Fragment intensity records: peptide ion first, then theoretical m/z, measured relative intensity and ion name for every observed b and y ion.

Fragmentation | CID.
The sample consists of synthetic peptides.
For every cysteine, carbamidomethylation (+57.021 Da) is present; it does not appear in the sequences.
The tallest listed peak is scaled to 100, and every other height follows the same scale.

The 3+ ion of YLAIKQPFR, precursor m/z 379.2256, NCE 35
175.119	2	y1
210.124	2	y3^2+
274.153	2	y4^2+
277.155	20	b2
338.200	6	y5^2+
348.192	3	b3
359.218	3	b6^2+
394.742	5	y6^2+
419.240	9	y3
430.261	100	y7^2+
461.276	2	b4
486.803	13	y8^2+
547.299	27	y4
589.371	2	b5

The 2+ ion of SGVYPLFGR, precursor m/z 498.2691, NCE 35
175.119	8	y1
232.140	4	y2
244.129	31	b3
295.176	4	y5^2+
376.708	34	y6^2+
379.209	25	y3
407.193	46	b4
426.242	15	y7^2+
454.753	8	y8^2+
492.293	33	y4
504.245	2	b5
589.346	100	y5
617.329	5	b6
752.409	51	y6
764.398	3	b7
821.419	2	b8
851.477	2	y7

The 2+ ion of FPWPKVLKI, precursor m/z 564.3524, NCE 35
245.128	9	b2
260.197	6	y2
300.726	2	y5^2+
328.681	2	b5^2+
373.281	3	y3
431.208	22	b3
434.758	3	b7^2+
442.292	40	y7^2+
472.349	7	y4
490.818	58	y8^2+
498.805	100	b8^2+
528.261	11	b4
600.444	4	y5
656.355	5	b5
697.497	46	y6
755.424	4	b6
868.508	24	b7
883.576	25	y7
980.629	3	y8
996.603	8	b8

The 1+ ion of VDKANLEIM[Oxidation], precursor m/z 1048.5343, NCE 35
528.278	5	b5
641.362	28	b6
706.344	3	y6
770.404	52	b7
834.439	18	y7
883.488	100	b8
949.466	2	y8

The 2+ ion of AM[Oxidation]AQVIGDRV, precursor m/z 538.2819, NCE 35
219.080	22	b2
274.187	10	y2
290.117	12	b3
329.698	2	y6^2+
389.214	12	y3
418.175	24	b4
429.246	5	y8^2+
446.236	100	y4
479.742	49	b9^2+
502.763	9	y9^2+
517.244	41	b5
559.320	97	y5
630.328	50	b6
658.388	43	y6
687.349	5	b7
786.447	24	y7
802.376	5	b8
857.484	70	y8

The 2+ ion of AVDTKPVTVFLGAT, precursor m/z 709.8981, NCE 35
248.124	2	y3
286.140	3	b3
361.208	8	y4
387.187	6	b4
456.263	3	b9^2+
508.277	30	y5
515.282	22	b5
516.808	1	y10^2+
529.798	20	b10^2+
567.332	8	y11^2+
586.340	16	b11^2+
607.345	15	y6
612.335	4	b6
614.850	52	b12^2+
624.845	10	y12^2+
650.369	100	b13^2+
674.380	9	y13^2+
807.461	1	y8
812.451	8	b8
904.514	17	y9
911.520	49	b9
1032.609	2	y10
1058.588	20	b10
1133.656	3	y11
1171.672	23	b11
1228.694	6	b12
1248.683	4	y12

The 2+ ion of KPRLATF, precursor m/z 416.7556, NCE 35
166.086	19	y1
267.134	11	y2
334.216	39	b6^2+
352.708	6	y6^2+
566.377	14	b5
607.356	6	y5
667.425	8	b6
704.409	100	y6

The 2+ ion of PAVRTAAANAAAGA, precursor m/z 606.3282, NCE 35
218.114	4	y3
268.166	3	b3
289.151	4	y4
360.188	4	y5
369.716	1	b8^2+
424.267	10	b4
426.738	13	b9^2+
462.257	49	b10^2+
474.231	10	y6
497.775	95	b11^2+
522.283	5	y12^2+
525.314	39	b5
533.294	100	b12^2+
545.268	8	y7
557.802	4	y13^2+
561.804	60	b13^2+
596.352	10	b6
616.305	2	y8
667.389	14	b7
687.342	1	y9
738.426	19	b8
788.390	2	y10
852.469	13	b9
923.506	17	b10
944.491	2	y11
994.543	18	b11
1043.559	2	y12
1065.580	2	b12

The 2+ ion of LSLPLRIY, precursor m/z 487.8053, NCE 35
182.081	32	y1
201.123	7	b2
295.165	9	y2
314.207	5	b3
331.205	11	y5^2+
340.726	4	b6^2+
387.747	46	y6^2+
397.268	23	b7^2+
431.263	3	y7^2+
451.266	6	y3
524.344	2	b5
564.350	6	y4
661.403	100	y5
680.445	8	b6
774.487	17	y6
793.529	27	b7
861.519	3	y7